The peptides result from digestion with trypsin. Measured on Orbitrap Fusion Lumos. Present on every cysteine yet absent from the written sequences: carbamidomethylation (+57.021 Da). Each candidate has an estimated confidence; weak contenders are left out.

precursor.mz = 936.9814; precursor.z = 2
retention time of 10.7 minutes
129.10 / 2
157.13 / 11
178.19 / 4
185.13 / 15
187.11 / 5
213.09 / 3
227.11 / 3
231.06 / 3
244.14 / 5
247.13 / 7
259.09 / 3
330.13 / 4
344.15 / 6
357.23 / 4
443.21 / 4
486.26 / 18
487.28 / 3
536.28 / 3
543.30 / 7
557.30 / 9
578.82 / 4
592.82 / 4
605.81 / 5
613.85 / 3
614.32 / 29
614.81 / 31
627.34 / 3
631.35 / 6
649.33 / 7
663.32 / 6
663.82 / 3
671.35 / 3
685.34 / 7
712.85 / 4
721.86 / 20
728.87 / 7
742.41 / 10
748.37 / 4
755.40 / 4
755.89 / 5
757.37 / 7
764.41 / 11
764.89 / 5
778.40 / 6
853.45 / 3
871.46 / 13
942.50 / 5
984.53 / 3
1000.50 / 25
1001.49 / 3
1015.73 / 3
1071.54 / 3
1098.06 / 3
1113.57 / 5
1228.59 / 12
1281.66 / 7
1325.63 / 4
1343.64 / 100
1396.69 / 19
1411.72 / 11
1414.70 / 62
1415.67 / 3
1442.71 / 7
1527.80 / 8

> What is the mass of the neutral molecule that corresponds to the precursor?
(m/z − 1.00728) × 2 = 1871.948 Da.

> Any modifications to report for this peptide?
None.

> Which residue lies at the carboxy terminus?
D, that is, aspartate.

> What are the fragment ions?
y(2) (247.13), b(2) (244.14), b(3) (357.23), b(4) (486.26), b(5) (614.32), b(6) (742.41), b(7) (871.46), b(8) (1000.50), b(9)^2 (557.30), b(10)^2 (614.81), b(11) (1343.64), b(12) (1442.71), b(12)^2 (721.86), b(13)^2 (778.40), y(6)-H2O (627.34), y(12)-H2O^2 (685.34), b(2)-NH3 (227.11), b(7)-H2O (853.45), b(10)-H2O^2 (605.81), b(11)-H2O (1325.63), b(11)-H2O^2 (663.32), b(11)-NH3^2 (663.82), b(12)-H2O^2 (712.85), int(IA-CO) (157.13), int(IA) (185.13), int(EE) (259.09), int(DDV) (330.13), int(LDD) (344.15), int(LDDV) (443.21)

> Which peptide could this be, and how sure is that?
  SRIEQKEELDDVIALD (prob. 0.99)

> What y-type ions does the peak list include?
y2.

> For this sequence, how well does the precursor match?
Calculated m/z 936.9811 implies an error of +0.3 ppm.

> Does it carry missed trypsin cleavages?
2 in total, after R2 and K6.

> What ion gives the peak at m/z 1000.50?
The peak at m/z 1000.50 belongs to b(8), i.e. the first 8 residues (SRIEQKEE), charge 1+.